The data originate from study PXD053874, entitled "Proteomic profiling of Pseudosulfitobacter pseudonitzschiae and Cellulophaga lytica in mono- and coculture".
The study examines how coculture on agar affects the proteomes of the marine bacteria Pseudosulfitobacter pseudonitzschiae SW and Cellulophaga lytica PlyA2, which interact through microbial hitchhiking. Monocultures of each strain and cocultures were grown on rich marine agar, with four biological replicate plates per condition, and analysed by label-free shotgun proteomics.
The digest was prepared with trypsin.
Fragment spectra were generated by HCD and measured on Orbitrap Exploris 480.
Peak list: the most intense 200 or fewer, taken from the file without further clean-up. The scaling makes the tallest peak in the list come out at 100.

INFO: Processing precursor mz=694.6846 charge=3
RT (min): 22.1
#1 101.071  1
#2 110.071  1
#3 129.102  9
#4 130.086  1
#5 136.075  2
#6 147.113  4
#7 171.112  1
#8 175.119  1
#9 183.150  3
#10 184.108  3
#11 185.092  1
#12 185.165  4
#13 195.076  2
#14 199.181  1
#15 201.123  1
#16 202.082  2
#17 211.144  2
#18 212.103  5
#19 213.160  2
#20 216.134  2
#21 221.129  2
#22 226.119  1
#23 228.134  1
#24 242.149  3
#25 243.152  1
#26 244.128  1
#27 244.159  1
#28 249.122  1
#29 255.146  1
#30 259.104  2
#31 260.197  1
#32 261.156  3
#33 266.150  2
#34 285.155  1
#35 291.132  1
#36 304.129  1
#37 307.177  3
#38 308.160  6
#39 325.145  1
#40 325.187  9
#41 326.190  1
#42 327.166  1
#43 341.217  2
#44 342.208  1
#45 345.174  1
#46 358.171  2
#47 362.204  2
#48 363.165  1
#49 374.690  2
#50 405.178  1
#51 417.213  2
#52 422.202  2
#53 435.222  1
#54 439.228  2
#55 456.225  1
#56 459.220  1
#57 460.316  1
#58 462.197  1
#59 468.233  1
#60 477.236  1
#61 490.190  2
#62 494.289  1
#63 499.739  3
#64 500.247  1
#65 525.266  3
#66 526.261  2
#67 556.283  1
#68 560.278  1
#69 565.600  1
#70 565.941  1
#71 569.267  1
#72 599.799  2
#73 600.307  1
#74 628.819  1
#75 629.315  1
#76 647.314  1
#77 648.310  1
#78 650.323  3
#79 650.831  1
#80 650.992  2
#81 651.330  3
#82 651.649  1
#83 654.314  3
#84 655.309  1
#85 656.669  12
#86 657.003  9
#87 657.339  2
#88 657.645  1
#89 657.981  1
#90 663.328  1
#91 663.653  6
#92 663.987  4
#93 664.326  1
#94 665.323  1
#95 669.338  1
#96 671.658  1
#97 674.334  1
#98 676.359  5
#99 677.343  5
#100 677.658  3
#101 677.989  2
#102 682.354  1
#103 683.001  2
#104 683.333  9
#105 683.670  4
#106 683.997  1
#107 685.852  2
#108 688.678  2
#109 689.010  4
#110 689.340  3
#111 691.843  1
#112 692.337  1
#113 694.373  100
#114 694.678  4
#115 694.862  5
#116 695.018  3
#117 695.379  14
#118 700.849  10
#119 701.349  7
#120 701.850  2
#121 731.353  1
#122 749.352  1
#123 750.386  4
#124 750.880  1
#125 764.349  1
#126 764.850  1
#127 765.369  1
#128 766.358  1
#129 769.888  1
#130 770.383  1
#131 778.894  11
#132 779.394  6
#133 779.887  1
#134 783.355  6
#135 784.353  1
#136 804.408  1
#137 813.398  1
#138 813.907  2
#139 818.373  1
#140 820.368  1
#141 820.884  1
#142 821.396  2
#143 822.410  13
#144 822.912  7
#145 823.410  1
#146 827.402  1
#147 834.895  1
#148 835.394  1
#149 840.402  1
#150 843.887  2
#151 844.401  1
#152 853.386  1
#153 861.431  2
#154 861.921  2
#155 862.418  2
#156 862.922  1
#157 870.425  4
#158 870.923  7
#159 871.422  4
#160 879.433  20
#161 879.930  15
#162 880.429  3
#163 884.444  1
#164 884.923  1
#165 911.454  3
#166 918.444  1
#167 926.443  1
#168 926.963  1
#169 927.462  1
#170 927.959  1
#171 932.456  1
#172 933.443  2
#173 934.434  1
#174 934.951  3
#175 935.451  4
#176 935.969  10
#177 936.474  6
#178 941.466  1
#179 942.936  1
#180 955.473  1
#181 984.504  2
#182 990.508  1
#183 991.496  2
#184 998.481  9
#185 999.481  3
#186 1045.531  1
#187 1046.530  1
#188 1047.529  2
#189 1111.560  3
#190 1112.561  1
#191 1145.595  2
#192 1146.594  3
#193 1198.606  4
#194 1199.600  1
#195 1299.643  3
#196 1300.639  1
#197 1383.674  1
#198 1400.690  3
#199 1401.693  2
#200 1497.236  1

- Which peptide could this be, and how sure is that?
  #1 NPLNSGVTTSISKEEYTNK (prob. 99%)

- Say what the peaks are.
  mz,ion
147.113,y1
261.156,y2
362.204,y3
525.266,y4
654.314,y5
783.355,y6
911.454,y7
456.225,y7 2+
998.481,y8
499.739,y8 2+
1111.560,y9
556.283,y9 2+
1198.606,y10
599.799,y10 2+
1299.643,y11
650.323,y11 2+
1400.690,y12
700.849,y12 2+
750.386,y13 2+
778.894,y14 2+
822.410,y15 2+
879.433,y16 2+
935.969,y17 2+
984.504,y18 2+
656.669,y18 3+
212.103,b2
325.187,b3
439.228,b4
526.261,b5
682.354,b7
884.444,b9
129.102,y1-H2O
130.086,y1-NH3
244.128,y2-NH3
345.174,y3-NH3
1383.674,y12-NH3
691.843,y12-H2O 2+
692.337,y12-NH3 2+
769.888,y14-H2O 2+
813.398,y15-H2O 2+
870.425,y16-H2O 2+
870.923,y16-NH3 2+
926.963,y17-H2O 2+
195.076,b2-NH3
307.177,b3-H2O
308.160,b3-NH3
422.202,b4-NH3
184.108,a2
688.678,p-H2O 3+
689.010,p-NH3 3+
183.150,internal PL-CO
201.123,internal VT
202.082,internal NS
211.144,internal PL
216.134,internal SK
228.134,internal LN
259.104,internal NSG
358.171,internal NSGV
136.075,Imm-Y
326.190,b3 isotope
657.003,y18 3+ isotope
657.339,y18 3+ 2nd isotope
689.340,p-NH3 3+ isotope
701.349,y12 2+ isotope
701.850,y12 2+ 2nd isotope
770.383,y14-H2O 2+ isotope
779.394,y14 2+ isotope
784.353,y6 isotope
822.912,y15 2+ isotope
823.410,y15 2+ 2nd isotope
871.422,y16-NH3 2+ isotope
879.930,y16 2+ isotope
880.429,y16 2+ 2nd isotope
927.462,y17-H2O 2+ isotope
927.959,y17-H2O 2+ 2nd isotope
936.474,y17 2+ isotope
999.481,y8 isotope
1112.561,y9 isotope
1199.600,y10 isotope
1300.639,y11 isotope
1401.693,y12 isotope